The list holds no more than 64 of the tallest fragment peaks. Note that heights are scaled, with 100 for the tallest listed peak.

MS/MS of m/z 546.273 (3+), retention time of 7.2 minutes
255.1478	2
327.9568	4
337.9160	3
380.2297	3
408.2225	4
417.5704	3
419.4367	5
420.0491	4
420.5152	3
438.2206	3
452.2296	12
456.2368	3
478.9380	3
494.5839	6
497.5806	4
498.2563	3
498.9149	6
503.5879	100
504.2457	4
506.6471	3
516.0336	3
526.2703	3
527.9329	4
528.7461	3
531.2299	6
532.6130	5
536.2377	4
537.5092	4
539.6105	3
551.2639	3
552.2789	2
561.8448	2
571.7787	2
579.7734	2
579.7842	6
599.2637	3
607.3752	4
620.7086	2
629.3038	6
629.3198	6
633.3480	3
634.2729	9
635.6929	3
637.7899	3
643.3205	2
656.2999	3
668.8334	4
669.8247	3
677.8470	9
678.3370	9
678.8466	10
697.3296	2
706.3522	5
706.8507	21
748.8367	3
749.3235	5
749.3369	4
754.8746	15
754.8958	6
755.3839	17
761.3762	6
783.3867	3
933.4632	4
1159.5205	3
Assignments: 634.27 y6, 551.26 y11^2, 579.77 y12^2 +G, 629.32 y13^2 +V, 677.85 y14^2 +P, 706.35 y15^2 +G, 754.87 y16^2 +P, 503.59 y16^3, 633.35 b8, 668.83 y14-H2O^2, 579.78 b14-NH3^2
What it could be: {"GAPGPVGPAGKNGDRGET": "90%"}
Matched intensity: 41%; Bond coverage: 8 of 17; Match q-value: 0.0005; Protein: Collagen alpha-1(I) chain (Col1a1, P11087); Residues: 1041-1058; Organism: Mus musculus; Observed mass: 1635.797 Da

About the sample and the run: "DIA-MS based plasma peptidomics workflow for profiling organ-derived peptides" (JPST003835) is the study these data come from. Source species: Mus musculus. Experimental condition: material: plasma; extract: endogenous peptide extract. No protease step here; the peptides were measured undigested. MS used: timsTOF HT.